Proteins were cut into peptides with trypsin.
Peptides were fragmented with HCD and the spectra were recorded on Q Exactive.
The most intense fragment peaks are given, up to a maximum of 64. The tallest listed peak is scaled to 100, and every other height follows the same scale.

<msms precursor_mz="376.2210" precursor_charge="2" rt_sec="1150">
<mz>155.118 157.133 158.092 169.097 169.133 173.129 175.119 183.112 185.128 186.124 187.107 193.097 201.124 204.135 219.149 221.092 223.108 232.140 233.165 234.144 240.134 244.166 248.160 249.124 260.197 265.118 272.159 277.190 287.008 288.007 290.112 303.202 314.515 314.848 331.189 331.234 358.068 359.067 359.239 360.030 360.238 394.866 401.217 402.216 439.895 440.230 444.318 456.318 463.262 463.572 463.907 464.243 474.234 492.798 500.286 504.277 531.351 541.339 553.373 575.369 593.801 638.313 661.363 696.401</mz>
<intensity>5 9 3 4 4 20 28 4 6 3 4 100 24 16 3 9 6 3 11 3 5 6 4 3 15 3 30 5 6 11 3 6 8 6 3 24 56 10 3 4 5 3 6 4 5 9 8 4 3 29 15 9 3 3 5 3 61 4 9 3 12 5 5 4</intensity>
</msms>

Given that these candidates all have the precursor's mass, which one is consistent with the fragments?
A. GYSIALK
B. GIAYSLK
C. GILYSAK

Answer: A

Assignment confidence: 90%
Labelled peaks: 193.097 = a2, 531.351 = y5, 272.159 = internal SIA, 331.234 = y3, 260.197 = y2, 221.092 = b2, 444.318 = y4, 290.112 = b3-H2O, 474.234 = b5-H2O